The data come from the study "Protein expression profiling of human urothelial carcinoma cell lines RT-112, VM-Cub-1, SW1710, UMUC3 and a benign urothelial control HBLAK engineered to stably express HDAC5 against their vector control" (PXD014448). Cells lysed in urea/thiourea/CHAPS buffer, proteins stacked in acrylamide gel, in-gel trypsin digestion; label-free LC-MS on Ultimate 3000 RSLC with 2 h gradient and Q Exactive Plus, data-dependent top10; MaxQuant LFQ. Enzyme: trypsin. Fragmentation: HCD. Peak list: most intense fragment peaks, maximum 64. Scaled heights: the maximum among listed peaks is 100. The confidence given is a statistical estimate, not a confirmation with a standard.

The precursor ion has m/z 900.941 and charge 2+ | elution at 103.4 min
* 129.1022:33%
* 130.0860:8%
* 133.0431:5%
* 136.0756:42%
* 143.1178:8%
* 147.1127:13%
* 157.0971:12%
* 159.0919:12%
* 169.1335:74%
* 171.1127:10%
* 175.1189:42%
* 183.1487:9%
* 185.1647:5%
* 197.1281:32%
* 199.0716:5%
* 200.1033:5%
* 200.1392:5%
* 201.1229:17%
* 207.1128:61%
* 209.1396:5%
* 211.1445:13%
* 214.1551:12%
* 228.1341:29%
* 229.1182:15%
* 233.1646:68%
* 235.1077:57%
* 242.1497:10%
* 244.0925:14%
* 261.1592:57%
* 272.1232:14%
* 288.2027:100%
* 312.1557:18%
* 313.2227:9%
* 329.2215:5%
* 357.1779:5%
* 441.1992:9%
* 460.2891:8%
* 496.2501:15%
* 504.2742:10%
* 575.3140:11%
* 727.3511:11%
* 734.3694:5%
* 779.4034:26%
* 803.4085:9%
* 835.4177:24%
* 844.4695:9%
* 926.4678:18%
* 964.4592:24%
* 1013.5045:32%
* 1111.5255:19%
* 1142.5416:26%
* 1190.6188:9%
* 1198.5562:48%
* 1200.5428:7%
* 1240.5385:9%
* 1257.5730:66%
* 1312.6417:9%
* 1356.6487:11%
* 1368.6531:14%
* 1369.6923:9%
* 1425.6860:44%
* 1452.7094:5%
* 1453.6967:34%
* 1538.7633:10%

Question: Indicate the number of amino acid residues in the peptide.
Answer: Residues: 16.

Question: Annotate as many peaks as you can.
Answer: 175.1189: y(1) +R | 288.2027: y(2) +L | 575.3140: y(5) +TAD | 779.4034: y(7) +GF | 926.4678: y(8) +F | 1013.5045: y(9) +S | 1142.5416: y(10) +E | 1257.5730: y(11) +N[Deamidated] | 1356.6487: y(12) +V | 1453.6967: y(13) +P | 727.3511: y(13)++ | 235.1077: b(2) +AY | 1240.5385: y(11)-NH3 | 207.1128: a(2) | 169.1335: int PV-CO | 183.1487: int LP-CO | 197.1281: int PV | 201.1229: int DL-CO | 211.1445: int LP | 229.1182: int DL | 312.1557: int PVN[Deamidated] | 441.1992: int PVN[Deamidated]E | 136.0756: imm Y

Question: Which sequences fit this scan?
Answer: AYLPVN[Deamidated]ESFGFTADLR (99%)